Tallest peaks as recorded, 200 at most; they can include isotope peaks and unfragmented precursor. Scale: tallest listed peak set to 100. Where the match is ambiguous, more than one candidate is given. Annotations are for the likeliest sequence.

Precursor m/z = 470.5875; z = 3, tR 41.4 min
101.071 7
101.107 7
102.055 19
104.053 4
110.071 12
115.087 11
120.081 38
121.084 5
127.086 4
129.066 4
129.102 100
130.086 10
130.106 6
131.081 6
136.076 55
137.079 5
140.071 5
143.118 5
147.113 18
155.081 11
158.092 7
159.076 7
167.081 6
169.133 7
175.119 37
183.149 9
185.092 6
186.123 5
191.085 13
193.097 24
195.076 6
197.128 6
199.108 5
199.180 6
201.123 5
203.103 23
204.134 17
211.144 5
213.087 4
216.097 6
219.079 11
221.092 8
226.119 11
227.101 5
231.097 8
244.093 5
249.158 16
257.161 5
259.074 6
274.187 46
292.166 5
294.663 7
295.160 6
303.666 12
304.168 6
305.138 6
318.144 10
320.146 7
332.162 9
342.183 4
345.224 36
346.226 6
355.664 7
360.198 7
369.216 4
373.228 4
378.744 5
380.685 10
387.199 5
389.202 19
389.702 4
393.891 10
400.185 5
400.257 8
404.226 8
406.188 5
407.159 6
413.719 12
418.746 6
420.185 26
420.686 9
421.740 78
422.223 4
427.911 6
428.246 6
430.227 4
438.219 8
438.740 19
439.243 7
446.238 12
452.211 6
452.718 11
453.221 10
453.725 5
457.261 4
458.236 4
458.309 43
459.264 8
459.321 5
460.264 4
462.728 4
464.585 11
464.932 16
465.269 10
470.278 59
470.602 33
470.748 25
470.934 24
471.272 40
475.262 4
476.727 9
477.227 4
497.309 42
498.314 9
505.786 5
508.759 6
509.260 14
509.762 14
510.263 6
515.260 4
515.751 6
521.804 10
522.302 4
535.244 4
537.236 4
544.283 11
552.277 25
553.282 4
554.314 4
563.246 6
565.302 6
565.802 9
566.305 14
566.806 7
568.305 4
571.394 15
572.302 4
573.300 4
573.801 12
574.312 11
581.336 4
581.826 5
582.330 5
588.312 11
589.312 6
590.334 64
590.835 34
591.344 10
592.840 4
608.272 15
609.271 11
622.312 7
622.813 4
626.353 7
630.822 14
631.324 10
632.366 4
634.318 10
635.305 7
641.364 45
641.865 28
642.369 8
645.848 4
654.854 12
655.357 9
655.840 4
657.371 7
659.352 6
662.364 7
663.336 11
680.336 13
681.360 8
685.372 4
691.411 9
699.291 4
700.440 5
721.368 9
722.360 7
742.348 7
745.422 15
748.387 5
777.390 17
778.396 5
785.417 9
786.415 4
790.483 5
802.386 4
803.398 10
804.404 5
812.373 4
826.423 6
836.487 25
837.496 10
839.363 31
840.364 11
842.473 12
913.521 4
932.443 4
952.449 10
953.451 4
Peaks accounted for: 175.119 y1 +R, 274.187 y2 +V, 345.224 y3 +A, 458.309 y4 +I, 571.394 y5 +I, 700.440 y6 +E, 521.804 y9++ +RDA, 590.334 y10++ +H, 393.891 y10+++, 654.854 y11++ +E, 231.097 b2 +TE, 320.146 b5++ +HRD, 355.664 b6++ +A, 839.363 b7 +E, 420.185 b7++, 952.449 b8 +I, 476.727 b8++, 158.092 y1-NH3, 257.161 y2-NH3, 581.826 y10-NH3++, 645.848 y11-H2O++, 213.087 b2-H2O, 203.103 a2, 464.585 parent-H2O+++, 102.055 E immonium, 110.071 H immonium, 346.226 y3 M+1, 420.686 b7++ M+1, 477.227 b8++ M+1, 522.302 y9++ M+1, 582.330 y10-NH3++ M+1, 590.835 y10++ M+1, 655.357 y11++ M+1, 840.364 b7 M+1, 953.451 b8 M+1
Proposed peptide: TEHRDAEIIAVR [0.99]
Elemental formula: C59H100N20O20; Error: -1.1 ppm; Bond coverage: 10 of 11; Measured neutral mass: 1408.741 Da; Order not shown by the fragments: R4-D5
Another precursor seems to contribute: GYASPEGSAEVNAR/3 at m/z 469.89, with 221.092 b2, 360.198 y3, 459.264 y4, 588.312 y5, 659.352 y6, 803.398 y8, 932.443 y9

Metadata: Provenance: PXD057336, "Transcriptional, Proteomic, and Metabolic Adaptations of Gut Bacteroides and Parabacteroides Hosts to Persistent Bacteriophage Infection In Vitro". Peptides were produced with trypsin as the protease. These are HCD spectra acquired on Orbitrap Exploris 480.